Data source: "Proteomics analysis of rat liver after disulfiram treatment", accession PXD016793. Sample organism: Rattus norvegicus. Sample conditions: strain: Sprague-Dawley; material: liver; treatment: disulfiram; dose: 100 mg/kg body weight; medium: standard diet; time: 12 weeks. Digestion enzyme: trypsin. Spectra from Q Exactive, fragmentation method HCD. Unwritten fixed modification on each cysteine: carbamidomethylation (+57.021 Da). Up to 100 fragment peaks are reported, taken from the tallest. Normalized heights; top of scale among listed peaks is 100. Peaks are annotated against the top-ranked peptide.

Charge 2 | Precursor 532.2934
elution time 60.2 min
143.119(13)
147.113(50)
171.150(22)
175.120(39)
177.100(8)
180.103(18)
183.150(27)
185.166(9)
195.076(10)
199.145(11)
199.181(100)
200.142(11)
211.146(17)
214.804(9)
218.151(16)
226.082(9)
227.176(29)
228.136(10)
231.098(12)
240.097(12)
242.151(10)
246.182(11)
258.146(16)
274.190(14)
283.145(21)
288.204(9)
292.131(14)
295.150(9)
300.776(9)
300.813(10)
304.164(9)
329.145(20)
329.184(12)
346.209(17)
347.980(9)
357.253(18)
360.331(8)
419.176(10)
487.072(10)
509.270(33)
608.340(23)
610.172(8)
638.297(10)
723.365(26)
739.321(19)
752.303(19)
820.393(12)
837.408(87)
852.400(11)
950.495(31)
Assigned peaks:
147.113  y1 +K
218.151  y2 +A
346.209  y3 +Q
509.270  y4 +Y
608.340  y5 +V
723.365  y6 +D
837.408  y7 +N
950.495  y8 +L
227.176  b2 +IL
329.184  y3-NH3
820.393  y7-NH3
199.181  a2
228.136  int. LN
292.131  int. YQ
329.145  int. NDV
Potential peptides:
#1 ILNDVYQAK - near certain
PTMs: none; Calculated monoisotopic mass: 1062.5710 Da; Mass error: +1.2 ppm; Bond coverage: 8 of 8; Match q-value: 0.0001; From protein: Peroxisomal carnitine O-octanoyltransferase (Crot, P11466); Protein positions: 376-384; Order taken from the database: none